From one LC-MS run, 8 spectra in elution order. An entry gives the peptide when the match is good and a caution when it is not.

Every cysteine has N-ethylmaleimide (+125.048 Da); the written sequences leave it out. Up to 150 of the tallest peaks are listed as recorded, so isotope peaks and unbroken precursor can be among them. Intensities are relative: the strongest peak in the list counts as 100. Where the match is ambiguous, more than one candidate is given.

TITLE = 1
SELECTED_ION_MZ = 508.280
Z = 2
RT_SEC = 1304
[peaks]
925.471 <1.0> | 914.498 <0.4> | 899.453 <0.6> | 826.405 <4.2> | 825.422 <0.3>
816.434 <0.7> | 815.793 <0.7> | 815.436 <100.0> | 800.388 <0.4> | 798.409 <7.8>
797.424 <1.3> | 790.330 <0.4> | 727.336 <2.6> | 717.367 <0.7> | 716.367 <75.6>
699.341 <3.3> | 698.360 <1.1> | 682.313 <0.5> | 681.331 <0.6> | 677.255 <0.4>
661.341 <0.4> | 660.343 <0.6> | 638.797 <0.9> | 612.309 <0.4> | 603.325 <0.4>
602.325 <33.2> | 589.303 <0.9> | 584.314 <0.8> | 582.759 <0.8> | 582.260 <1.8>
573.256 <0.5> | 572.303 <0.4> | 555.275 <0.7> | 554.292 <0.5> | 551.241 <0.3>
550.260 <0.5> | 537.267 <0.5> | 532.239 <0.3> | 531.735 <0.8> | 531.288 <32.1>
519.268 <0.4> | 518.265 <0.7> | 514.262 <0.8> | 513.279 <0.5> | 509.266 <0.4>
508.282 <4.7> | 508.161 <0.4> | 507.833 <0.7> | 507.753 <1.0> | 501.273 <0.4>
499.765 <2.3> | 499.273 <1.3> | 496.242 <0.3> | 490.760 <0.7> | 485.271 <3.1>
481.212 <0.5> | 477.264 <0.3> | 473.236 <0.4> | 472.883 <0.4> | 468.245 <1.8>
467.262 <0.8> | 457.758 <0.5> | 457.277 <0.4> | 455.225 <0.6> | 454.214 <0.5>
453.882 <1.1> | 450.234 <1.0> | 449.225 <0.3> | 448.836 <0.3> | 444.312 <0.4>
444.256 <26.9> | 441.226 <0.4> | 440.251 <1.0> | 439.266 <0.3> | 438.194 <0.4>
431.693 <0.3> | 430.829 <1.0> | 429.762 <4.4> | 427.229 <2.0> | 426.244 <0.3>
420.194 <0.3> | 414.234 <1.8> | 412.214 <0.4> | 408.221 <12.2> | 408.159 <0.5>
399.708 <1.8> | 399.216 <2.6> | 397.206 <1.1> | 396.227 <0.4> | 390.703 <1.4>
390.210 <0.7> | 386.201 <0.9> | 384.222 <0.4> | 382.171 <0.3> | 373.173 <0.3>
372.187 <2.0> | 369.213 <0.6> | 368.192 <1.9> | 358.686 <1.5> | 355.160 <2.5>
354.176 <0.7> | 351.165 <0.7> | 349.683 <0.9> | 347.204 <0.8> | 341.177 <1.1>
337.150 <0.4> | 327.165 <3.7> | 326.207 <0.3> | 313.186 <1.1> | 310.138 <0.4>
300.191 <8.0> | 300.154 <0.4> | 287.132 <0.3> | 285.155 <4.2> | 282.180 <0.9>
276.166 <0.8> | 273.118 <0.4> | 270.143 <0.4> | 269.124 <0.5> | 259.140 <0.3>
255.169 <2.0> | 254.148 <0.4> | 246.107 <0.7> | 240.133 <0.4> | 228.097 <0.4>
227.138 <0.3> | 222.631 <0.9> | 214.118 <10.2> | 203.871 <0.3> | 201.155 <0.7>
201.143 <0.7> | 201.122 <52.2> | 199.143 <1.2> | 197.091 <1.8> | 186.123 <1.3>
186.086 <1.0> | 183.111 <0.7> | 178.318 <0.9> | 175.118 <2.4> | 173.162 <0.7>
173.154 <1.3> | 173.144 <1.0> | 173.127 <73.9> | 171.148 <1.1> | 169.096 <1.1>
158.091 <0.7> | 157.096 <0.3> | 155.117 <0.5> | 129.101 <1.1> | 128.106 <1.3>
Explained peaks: 175.118: y(1) | 276.166: y(2) | 347.204: y(3) | 444.256: y(4) | 531.288: y(5) | 602.325: y(6) | 716.367: y(7) | 358.686: y(7)²⁺ | 815.436: y(8) | 408.221: y(8)²⁺ | 914.498: y(9) | 457.758: y(9)²⁺ | 201.122: b(2) | 300.191: b(3) | 414.234: b(4) | 485.271: b(5) | 572.303: b(6) | 158.091: y(1)-NH3 | 259.140: y(2)-NH3 | 426.244: y(4)-H2O | 427.229: y(4)-NH3 | 513.279: y(5)-H2O | 514.262: y(5)-NH3 | 584.314: y(6)-H2O | 698.360: y(7)-H2O | 699.341: y(7)-NH3 | 349.683: y(7)-H2O²⁺ | 797.424: y(8)-H2O | 798.409: y(8)-NH3 | 399.216: y(8)-H2O²⁺ | 399.708: y(8)-NH3²⁺ | 183.111: b(2)-H2O | 282.180: b(3)-H2O | 396.227: b(4)-H2O | 397.206: b(4)-NH3 | 467.262: b(5)-H2O | 468.245: b(5)-NH3 | 554.292: b(6)-H2O | 555.275: b(6)-NH3 | 173.127: a(2) | 457.277: a(5) | 499.273: prec-H2O²⁺ | 499.765: prec-NH3²⁺ | 508.282: prec²⁺ | 169.096: internal-PA | 171.148: internal-VV-CO | 186.086: internal-NA | 186.123: internal-VN-CO | 199.143: internal-VV | 214.118: internal-VN | 270.143: internal-PAT | 273.118: internal-NAS | 285.155: internal-VNA | 313.186: internal-VVN | 327.165: internal-ASPA | 372.187: internal-VNAS | 384.222: internal-VVNA | 603.325: y(6) M+1 | 717.367: y(7) M+1 | 816.434: y(8) M+1
Interpretation: TVVNASPATR [99%]
Formula: C42H74N14O15 | Bonds covered: 9 of 9

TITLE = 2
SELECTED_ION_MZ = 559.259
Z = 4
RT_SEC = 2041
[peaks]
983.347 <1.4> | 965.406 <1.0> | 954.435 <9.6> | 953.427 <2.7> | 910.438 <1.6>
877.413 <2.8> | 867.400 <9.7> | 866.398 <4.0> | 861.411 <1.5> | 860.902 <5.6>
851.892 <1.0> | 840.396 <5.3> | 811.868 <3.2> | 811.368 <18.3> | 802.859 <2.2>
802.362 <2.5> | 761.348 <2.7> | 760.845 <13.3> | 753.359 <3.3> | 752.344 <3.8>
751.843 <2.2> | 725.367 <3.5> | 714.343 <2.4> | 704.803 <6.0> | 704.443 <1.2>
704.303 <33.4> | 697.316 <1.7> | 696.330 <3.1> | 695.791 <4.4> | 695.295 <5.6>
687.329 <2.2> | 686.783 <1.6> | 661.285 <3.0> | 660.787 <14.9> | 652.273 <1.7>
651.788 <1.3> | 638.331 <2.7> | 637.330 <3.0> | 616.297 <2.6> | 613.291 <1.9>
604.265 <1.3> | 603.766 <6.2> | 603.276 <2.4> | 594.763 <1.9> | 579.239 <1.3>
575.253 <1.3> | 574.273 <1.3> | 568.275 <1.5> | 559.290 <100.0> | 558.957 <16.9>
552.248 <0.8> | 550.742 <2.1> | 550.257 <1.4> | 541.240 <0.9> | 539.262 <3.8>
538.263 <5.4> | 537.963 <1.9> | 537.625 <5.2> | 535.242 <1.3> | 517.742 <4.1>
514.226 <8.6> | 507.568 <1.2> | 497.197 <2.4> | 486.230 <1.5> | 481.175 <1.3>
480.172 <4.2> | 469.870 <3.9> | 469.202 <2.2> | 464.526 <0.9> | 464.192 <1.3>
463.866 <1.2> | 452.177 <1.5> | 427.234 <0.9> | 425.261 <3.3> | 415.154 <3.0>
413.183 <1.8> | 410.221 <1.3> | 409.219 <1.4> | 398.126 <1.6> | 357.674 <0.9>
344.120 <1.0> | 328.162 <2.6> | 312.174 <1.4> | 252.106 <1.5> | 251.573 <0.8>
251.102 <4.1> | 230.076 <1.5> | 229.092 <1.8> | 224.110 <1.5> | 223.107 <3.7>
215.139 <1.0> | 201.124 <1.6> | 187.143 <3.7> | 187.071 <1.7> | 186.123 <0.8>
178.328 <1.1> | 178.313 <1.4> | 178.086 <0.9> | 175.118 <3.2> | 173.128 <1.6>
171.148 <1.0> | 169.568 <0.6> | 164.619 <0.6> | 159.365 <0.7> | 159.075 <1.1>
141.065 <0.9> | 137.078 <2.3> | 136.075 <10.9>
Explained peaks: 175.118: y(1) | 312.174: y(2) | 425.261: y(3) | 725.367: y(6) | 840.396: y(7) | 517.742: y(9)²⁺ | 575.253: y(10)²⁺ | 603.766: y(11)²⁺ | 660.787: y(12)²⁺ | 704.303: y(13)²⁺ | 469.870: y(13)³⁺ | 760.845: y(14)²⁺ | 507.568: y(14)³⁺ | 811.368: y(15)²⁺ | 860.902: y(16)²⁺ | 574.273: y(16)³⁺ | 910.438: y(17)²⁺ | 187.071: b(2) | 415.154: b(4) | 514.226: b(5) | 613.291: b(6) | 714.343: b(7) | 594.763: y(11)-H2O²⁺ | 651.788: y(12)-H2O²⁺ | 652.273: y(12)-NH3²⁺ | 695.295: y(13)-H2O²⁺ | 751.843: y(14)-H2O²⁺ | 802.362: y(15)-H2O²⁺ | 851.892: y(16)-H2O²⁺ | 398.126: b(4)-NH3 | 497.197: b(5)-NH3 | 696.330: b(7)-H2O | 697.316: b(7)-NH3 | 159.075: a(2) | 486.230: a(5) | 173.128: internal-VT-CO | 187.143: internal-TL-CO | 201.124: internal-VT | 215.139: internal-TL | 229.092: internal-NN | 230.076: internal-DN | 328.162: internal-NNV | 344.120: internal-DNN | 604.265: y(11)²⁺ M+1 | 661.285: y(12)²⁺ M+1 | 695.791: y(13)-H2O²⁺ M+1 | 704.803: y(13)²⁺ M+1 | 752.344: y(14)-H2O²⁺ M+1 | 761.348: y(14)²⁺ M+1 | 802.859: y(15)-H2O²⁺ M+1 | 811.868: y(15)²⁺ M+1 | 861.411: y(16)²⁺ M+1
Interpretation: ADNNVVTLSNGDGHN[+0.9840]GQDLHR [98%]
Formula: C89H140N32O36 | Bonds covered: 15 of 20

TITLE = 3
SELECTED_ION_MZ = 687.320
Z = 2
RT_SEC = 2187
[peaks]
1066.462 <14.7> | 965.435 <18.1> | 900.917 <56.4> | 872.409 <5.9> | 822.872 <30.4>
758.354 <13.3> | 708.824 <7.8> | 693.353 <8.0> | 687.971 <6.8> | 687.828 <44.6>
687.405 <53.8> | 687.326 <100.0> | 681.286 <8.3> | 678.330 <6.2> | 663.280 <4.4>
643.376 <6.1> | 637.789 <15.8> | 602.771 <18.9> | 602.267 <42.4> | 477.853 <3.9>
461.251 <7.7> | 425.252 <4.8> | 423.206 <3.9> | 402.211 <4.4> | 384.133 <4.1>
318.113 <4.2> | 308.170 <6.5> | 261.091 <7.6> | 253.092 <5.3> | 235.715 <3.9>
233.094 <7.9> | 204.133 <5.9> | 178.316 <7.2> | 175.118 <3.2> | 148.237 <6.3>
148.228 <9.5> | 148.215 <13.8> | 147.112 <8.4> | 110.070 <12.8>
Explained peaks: 147.112: y(1) | 204.133: y(2) | 693.353: y(7) | 1066.462: y(10) | 602.267: y(11)²⁺ | 637.789: y(12)²⁺ | 308.170: b(3) | 681.286: b(6) | 663.280: b(6)-H2O | 110.070: immonium H | 602.771: y(11)²⁺ M+1
Interpretation: VAHDEEPYASAGK [99%]
Formula: C59H88N16O22 | Bonds covered: 6 of 12

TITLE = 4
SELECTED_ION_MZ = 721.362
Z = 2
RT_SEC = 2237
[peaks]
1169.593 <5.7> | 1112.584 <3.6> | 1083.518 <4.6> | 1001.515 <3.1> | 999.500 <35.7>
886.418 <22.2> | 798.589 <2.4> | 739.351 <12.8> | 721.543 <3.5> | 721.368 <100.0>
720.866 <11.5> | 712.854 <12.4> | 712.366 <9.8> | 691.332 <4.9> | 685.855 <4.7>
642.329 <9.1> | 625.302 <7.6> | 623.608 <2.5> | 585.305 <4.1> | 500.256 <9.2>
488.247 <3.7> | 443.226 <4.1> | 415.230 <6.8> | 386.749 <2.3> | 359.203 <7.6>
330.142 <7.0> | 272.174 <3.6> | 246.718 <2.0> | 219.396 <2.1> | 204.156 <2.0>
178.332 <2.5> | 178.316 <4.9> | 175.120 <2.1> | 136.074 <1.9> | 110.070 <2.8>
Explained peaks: 175.120: y(1) | 272.174: y(2) | 359.203: y(3) | 488.247: y(4) | 625.302: y(5) | 739.351: y(6) | 886.418: y(7) | 999.500: y(8) | 500.256: y(8)²⁺ | 1112.584: y(9) | 1169.593: y(10) | 585.305: y(10)²⁺ | 642.329: y(11)²⁺ | 685.855: y(12)²⁺ | 330.142: b(4) | 443.226: b(5) | 1083.518: b(10) | 415.230: a(5) | 712.366: prec-H2O²⁺ | 712.854: prec-NH3²⁺ | 721.368: prec²⁺ | 110.070: immonium H
Interpretation: ASNGILFNHESPR [99%]
Formula: C62H96N20O20 | Bonds covered: 12 of 12

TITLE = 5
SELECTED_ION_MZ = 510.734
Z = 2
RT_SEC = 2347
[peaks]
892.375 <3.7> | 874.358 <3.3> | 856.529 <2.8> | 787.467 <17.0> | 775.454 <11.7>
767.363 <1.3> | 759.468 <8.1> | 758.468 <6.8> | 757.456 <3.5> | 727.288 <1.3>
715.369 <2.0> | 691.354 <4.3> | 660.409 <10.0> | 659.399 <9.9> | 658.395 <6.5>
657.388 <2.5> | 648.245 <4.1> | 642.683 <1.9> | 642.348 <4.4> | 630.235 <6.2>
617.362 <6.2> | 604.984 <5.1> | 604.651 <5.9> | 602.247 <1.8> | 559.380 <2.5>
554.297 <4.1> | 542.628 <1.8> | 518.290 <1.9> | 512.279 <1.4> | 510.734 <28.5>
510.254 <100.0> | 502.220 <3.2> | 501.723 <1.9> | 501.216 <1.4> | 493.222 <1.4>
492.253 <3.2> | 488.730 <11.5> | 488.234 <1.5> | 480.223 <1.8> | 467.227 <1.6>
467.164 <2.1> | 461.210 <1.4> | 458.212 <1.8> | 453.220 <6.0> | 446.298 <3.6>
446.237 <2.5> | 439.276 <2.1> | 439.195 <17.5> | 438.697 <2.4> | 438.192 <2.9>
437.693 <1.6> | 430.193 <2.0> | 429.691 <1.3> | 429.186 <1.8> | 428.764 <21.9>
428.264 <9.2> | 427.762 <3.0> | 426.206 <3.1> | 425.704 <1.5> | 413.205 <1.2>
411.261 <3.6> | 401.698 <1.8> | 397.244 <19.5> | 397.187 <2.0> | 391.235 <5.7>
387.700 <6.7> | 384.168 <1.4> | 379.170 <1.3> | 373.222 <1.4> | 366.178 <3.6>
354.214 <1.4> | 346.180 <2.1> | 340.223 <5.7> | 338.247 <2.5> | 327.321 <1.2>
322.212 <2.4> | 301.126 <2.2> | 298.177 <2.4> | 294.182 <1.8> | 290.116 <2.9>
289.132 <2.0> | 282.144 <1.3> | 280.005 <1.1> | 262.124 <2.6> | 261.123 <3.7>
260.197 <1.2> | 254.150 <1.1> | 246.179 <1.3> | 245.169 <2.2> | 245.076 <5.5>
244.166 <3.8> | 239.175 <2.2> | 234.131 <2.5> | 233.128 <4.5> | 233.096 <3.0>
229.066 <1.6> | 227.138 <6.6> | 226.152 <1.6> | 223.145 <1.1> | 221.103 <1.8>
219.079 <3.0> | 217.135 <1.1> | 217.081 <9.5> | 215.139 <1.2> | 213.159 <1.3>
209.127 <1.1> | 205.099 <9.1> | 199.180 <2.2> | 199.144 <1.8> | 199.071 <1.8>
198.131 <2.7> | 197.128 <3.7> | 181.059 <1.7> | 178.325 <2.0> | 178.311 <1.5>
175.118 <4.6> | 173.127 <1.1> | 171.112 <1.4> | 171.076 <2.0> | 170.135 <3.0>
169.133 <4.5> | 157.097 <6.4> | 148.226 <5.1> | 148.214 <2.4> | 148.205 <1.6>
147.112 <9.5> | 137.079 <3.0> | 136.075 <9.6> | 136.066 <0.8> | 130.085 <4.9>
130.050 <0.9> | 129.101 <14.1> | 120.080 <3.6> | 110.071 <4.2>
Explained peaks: 147.112: y(1) | 294.182: y(2) | 391.235: y(3) | 554.297: y(4) | 691.354: y(5) | 346.180: y(5)²⁺ | 387.700: y(6)²⁺ | 453.220: y(7)²⁺ | 467.164: b(4) | 630.235: b(5) | 727.288: b(6) | 874.358: b(7) | 129.101: y(1)-H2O | 130.085: y(1)-NH3 | 373.222: y(3)-H2O | 229.066: b(2)-H2O | 219.079: a(2) | 501.723: prec-H2O²⁺ | 502.220: prec-NH3²⁺ | 510.734: prec²⁺ | 110.071: immonium H | 120.080: immonium F | 136.075: immonium Y
Interpretation: DMT[-18.0106]HYPFK [90%]
Formula: C48H65N11O12S | Bonds covered: 7 of 7

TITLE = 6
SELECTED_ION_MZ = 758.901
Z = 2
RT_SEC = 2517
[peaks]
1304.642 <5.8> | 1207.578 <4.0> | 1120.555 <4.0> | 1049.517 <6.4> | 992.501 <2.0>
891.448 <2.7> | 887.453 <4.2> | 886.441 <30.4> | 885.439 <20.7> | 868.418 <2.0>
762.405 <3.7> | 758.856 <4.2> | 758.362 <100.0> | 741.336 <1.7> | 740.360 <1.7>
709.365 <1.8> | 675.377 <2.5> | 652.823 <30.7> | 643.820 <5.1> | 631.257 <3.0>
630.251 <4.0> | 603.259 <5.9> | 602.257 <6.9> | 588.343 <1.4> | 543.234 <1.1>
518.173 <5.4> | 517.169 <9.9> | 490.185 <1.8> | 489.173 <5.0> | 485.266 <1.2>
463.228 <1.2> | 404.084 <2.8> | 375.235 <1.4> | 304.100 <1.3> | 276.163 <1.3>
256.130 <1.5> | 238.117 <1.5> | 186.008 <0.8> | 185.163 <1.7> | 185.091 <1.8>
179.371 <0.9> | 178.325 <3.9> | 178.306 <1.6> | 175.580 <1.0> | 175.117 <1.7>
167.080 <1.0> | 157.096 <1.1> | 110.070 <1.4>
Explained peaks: 175.117: y(1) | 375.235: y(3) | 588.343: y(6) | 675.377: y(7) | 762.405: y(8) | 891.448: y(9) | 992.501: y(10) | 1049.517: y(11) | 1120.555: y(12) | 1207.578: y(13) | 1304.642: y(14) | 652.823: y(14)²⁺ | 709.365: y(15)²⁺ | 643.820: y(14)-H2O²⁺ | 185.163: a(2) | 157.096: internal-PS-CO | 167.080: internal-PS-H2O | 185.091: internal-PS | 238.117: internal-PSA-H2O | 256.130: internal-PSA
Interpretation: VLPSAGTESSAAALSR [99%]
Formula: C63H109N19O24 | Bonds covered: 12 of 15

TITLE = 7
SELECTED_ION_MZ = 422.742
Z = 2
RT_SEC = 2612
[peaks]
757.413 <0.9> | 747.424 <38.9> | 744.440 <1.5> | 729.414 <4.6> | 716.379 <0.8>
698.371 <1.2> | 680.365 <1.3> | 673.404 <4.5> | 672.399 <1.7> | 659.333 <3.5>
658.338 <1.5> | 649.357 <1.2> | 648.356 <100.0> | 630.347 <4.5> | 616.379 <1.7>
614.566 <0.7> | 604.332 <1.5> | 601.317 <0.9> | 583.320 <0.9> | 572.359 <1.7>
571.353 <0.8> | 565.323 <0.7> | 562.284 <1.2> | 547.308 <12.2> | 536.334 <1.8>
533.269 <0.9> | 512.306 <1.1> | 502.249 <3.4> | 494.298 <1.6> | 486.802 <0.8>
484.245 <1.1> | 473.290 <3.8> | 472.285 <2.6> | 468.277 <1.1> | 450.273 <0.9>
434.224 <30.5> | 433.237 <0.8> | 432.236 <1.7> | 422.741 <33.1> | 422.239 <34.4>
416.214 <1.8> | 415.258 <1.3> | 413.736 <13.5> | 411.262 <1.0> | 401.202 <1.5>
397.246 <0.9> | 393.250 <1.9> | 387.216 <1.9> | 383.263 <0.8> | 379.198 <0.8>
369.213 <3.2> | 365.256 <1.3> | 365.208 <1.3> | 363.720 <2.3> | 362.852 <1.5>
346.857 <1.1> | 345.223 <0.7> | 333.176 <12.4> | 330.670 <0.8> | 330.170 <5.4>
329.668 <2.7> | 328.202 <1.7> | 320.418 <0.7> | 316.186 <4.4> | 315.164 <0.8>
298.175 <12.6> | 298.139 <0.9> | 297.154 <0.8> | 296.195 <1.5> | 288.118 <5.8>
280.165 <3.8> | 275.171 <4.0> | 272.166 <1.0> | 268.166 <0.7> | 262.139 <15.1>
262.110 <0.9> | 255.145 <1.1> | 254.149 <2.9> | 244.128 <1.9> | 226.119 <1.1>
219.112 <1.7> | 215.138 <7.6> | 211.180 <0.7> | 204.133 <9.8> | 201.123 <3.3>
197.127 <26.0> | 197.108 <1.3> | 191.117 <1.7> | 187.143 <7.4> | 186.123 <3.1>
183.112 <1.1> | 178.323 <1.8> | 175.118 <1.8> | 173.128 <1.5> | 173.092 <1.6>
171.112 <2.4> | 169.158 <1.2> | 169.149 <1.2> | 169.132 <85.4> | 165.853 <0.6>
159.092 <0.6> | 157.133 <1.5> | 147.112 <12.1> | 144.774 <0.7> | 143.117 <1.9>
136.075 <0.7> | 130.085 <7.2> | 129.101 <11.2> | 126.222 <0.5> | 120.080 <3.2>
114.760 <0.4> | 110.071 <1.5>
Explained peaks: 147.112: y(1) | 262.139: y(2) | 333.176: y(3) | 434.224: y(4) | 547.308: y(5) | 648.356: y(6) | 747.424: y(7) | 197.127: b(2) | 298.175: b(3) | 411.262: b(4) | 512.306: b(5) | 698.371: b(7) | 129.101: y(1)-H2O | 130.085: y(1)-NH3 | 244.128: y(2)-H2O | 315.164: y(3)-H2O | 416.214: y(4)-H2O | 630.347: y(6)-H2O | 729.414: y(7)-H2O | 365.208: y(7)-H2O²⁺ | 280.165: b(3)-H2O | 393.250: b(4)-H2O | 494.298: b(5)-H2O | 680.365: b(7)-H2O | 169.132: a(2) | 383.263: a(4) | 413.736: prec-H2O²⁺ | 422.741: prec²⁺ | 173.092: internal-TA | 173.128: internal-VT-CO | 183.112: internal-VT-H2O | 187.143: internal-TI-CO | 201.123: internal-VT | 215.138: internal-TI | 288.118: internal-TAD | 316.186: internal-TIT | 401.202: internal-ITAD | 415.258: internal-VTIT | 649.357: y(6) M+1
Interpretation: PVTITADK [99%]
Formula: C37H65N9O13 | Bonds covered: 7 of 7

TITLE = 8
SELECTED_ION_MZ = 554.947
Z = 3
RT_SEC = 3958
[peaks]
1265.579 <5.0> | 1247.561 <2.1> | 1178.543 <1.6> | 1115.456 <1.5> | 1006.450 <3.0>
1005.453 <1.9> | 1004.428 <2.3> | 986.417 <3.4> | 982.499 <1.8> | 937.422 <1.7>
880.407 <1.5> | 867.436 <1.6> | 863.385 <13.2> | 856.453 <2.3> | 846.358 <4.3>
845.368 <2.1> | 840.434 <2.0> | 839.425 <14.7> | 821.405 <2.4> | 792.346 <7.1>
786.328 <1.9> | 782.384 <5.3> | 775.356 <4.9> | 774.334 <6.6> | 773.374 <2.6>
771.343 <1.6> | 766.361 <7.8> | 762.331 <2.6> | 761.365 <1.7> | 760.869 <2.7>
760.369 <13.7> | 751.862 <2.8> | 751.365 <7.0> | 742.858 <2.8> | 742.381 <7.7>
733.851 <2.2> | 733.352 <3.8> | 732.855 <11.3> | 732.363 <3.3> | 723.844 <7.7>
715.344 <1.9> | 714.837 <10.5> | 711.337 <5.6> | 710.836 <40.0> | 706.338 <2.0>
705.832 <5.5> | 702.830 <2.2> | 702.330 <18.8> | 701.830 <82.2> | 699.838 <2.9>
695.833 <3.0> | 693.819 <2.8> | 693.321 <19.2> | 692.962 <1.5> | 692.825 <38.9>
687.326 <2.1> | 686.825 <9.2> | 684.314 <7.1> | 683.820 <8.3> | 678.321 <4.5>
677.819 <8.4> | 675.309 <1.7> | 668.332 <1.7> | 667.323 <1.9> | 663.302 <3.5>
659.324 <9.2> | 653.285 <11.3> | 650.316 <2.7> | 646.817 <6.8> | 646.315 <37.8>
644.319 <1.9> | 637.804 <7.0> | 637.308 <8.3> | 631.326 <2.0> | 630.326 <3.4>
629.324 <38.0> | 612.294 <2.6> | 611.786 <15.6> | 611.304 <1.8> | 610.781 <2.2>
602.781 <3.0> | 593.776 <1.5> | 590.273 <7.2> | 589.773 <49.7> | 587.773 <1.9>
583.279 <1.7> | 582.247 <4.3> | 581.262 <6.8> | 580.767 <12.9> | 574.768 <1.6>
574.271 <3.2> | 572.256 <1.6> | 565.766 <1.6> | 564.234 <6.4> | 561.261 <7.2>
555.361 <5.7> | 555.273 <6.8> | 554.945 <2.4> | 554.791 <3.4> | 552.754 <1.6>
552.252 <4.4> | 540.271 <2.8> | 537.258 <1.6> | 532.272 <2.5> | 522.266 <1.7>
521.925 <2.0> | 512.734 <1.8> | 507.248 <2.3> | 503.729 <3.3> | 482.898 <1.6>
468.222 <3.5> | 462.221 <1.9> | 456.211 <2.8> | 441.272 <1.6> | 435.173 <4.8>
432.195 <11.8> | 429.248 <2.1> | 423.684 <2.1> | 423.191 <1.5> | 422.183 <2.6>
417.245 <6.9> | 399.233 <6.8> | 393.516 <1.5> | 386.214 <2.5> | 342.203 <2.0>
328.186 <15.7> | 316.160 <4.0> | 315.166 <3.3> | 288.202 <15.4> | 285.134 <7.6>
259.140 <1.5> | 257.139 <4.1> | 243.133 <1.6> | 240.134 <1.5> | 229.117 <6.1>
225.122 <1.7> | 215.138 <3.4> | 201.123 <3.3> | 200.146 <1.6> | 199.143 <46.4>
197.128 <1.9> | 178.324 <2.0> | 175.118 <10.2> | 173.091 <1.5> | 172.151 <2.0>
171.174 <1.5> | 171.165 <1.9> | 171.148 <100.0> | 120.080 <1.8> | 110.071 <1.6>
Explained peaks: no assignments
Interpretation: unidentified

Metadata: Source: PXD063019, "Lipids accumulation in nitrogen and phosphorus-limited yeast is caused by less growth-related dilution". Species listed for the study: Yarrowia lipolytica and Rhodotorula toruloides. Enzyme used for proteolysis: trypsin. Fragmentation used: HCD.